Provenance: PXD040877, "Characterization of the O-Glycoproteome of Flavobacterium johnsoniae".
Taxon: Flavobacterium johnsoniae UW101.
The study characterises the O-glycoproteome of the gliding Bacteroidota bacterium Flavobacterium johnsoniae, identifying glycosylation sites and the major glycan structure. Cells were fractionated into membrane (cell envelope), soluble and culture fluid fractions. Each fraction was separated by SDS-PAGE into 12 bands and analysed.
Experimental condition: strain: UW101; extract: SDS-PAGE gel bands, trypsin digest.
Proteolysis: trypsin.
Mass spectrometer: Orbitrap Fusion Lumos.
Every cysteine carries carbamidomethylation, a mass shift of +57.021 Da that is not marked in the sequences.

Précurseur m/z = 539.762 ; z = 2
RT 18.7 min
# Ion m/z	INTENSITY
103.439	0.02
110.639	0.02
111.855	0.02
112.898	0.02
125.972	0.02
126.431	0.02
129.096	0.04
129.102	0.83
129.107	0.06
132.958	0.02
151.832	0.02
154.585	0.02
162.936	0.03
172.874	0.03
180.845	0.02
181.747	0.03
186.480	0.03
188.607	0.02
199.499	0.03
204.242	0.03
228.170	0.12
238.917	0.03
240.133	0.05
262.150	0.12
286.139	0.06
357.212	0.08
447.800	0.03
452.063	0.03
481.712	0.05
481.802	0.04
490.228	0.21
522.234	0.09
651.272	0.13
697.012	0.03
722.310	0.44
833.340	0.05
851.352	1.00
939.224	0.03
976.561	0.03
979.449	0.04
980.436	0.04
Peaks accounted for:
- 228.170: b2
- 262.150: y2
- 357.212: b3
- 481.712: y8-NH3 2+
- 490.228: y8 2+
- 522.234: y4
- 651.272: y5
- 722.310: y6
- 833.340: y7-H2O
- 851.352: y7
- 979.449: y8
Ranked matches:
* VKEAEMESR, very high
Calculated monoisotopic mass: 1077.5125 Da
Share of listed intensity explained: 58%
Backbone bonds with an ion: 6 of 8
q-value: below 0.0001
From protein: Candidate beta-glucosidase Glycoside hydrolase family 3 (Fjoh_3392, A5FEF5)
Position in protein: 481-489